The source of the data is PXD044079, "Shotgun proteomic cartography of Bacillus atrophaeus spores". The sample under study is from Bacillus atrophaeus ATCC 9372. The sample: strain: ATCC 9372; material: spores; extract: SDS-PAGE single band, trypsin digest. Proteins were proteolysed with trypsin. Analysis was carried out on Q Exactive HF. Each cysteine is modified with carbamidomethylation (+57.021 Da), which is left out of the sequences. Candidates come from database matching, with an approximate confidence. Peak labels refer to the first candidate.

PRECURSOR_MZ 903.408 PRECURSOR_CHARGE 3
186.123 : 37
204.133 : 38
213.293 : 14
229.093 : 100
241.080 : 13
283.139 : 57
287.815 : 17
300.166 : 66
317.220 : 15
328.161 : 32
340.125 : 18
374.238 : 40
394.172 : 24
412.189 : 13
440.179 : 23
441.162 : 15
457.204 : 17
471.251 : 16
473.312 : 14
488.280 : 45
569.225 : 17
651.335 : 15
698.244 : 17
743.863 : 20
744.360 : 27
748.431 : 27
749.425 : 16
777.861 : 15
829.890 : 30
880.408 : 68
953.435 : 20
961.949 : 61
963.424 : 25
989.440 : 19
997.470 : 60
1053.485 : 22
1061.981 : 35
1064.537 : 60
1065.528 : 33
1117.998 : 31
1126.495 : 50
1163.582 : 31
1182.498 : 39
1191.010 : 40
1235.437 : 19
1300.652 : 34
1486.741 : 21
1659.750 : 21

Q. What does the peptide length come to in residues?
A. 26 amino acid residues.

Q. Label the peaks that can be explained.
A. y2+ 204.133, y3+ 317.220, y4+ 374.238, y5+ 488.280, y7+ 748.431, y10+ 1064.537, y12+ 1300.652, y14+ 1486.741, y14++ 743.863, y16++ 829.890, y17++ 880.408, y18++ 961.949, y19++ 997.470, y20++ 1061.981, y21++ 1126.495, y22++ 1191.010, b3+ 229.093, b4+ 328.161, b5+ 457.204, y2-H2O+ 186.123, y5-NH3+ 471.251, y18-NH3++ 953.435, y20-NH3++ 1053.485, y21-NH3++ 1117.998, y22-NH3++ 1182.498, b5-NH3+ 440.179, b6-NH3+ 569.225, a4+ 300.166, y14++ isotope 744.360

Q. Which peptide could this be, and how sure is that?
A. GGNVEEEAYTGDGEHVNSDFLNGLGK, almost certain, 99%

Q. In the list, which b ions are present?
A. b3, b4 and b5.

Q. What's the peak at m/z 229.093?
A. The peak at m/z 229.093 belongs to b3+, i.e. the first 3 residues (GGN), charge 1+.